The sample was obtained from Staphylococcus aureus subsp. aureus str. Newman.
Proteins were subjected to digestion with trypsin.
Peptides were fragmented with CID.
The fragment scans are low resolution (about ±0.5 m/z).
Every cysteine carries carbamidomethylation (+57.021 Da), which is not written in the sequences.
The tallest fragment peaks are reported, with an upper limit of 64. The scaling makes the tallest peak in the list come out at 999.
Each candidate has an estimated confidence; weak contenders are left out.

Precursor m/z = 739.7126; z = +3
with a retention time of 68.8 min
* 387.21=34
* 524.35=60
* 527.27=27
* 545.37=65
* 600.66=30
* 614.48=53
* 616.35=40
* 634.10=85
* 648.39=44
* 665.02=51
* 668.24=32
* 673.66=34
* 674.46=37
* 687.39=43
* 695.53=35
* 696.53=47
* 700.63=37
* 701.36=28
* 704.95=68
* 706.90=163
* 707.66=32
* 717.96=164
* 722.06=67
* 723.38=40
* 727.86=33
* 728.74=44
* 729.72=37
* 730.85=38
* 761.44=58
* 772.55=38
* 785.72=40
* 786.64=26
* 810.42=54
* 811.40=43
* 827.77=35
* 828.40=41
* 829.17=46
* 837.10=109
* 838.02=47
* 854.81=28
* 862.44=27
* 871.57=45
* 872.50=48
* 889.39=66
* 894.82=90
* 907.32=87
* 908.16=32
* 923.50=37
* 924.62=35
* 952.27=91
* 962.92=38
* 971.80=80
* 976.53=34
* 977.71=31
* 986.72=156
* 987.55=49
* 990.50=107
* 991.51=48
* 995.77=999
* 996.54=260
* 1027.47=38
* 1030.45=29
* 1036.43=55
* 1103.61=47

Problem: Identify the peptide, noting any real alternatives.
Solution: VKSDDQVVDKLTQLQDEEK, 99%

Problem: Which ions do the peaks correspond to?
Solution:
m/z 648.39: y5
m/z 761.44: y6
m/z 889.39: y7
m/z 990.50: y8
m/z 1103.61: y9
m/z 616.35: y10 2+
m/z 837.10: y14 2+
m/z 894.82: y15 2+
m/z 952.27: y16 2+
m/z 995.77: y17 2+
m/z 706.90: y18 3+
m/z 545.37: b5
m/z 871.57: b8
m/z 907.32: b16 2+
m/z 872.50: y7-NH3
m/z 527.27: b5-H2O
m/z 986.72: y17-H2O 2+ or b9
m/z 991.51: y8 isotope

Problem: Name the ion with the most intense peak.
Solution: At m/z 995.77 the ion is y17 2+, which denotes the last 17 residues (SDDQVVDKLTQLQDEEK), charge 2+.

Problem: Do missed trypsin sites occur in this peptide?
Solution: The enzyme failed to cut after K2 and K10, giving a count of 2.

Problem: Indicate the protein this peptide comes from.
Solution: Alanine--tRNA ligase (alaS, A6QHF9), residues 724 to 742.

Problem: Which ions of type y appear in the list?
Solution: y5, y6, y7, y8, y9, y10, y14, y15, y16, y17 and y18.